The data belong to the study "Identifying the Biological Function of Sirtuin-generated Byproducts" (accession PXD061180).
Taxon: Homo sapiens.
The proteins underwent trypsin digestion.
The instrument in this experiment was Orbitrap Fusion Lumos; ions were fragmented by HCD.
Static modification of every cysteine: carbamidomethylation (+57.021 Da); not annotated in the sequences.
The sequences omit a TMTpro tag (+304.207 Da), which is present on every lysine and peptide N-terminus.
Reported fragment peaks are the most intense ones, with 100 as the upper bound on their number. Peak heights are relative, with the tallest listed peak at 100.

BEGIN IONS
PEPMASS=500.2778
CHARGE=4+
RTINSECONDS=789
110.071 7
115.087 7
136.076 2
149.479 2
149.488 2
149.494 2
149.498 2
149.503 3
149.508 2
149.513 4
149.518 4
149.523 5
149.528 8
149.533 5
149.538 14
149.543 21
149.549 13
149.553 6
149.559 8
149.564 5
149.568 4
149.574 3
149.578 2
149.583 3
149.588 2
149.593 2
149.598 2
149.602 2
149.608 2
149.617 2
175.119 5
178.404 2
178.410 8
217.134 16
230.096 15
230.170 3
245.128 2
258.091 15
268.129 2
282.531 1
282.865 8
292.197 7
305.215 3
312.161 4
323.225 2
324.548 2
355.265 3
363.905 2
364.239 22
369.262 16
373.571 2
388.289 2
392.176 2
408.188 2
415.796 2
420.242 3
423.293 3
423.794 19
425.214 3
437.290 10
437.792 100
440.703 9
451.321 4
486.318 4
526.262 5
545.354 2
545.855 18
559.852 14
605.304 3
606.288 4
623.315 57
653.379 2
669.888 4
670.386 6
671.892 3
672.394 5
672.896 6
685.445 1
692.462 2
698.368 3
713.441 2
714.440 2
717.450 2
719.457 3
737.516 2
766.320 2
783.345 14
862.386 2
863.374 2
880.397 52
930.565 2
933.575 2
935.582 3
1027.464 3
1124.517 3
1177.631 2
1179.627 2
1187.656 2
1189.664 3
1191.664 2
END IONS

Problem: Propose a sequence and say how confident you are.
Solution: KHPFPCPTSYR 99%

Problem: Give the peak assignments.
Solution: y1 +R 175.12 | y3 +SY 425.21 | y4 +T 526.26 | y5 +P 623.32 | y5++ 312.16 | y6 +C 783.35 | y6++ 392.18 | y7 +P 880.40 | y7++ 440.70 | y8 +F 1027.46 | y9 +P 1124.52 | b1 +K 737.52 | b1++ 369.26 | b2++ +H 437.79 | b2+++ 292.20 | b3++ +P 486.32 | b3+++ 324.55 | b4++ +F 559.85 | b4+++ 373.57 | y3-NH3 408.19 | y5-H2O 605.30 | y5-NH3 606.29 | y6-NH3 766.32 | y7-H2O 862.39 | y7-NH3 863.37 | internal PF-CO 217.13 | internal PC-CO 230.10 | internal PF 245.13 | internal PC 258.09 | imm(H) 110.07 | imm(Y) 136.08 | tag ion 305.22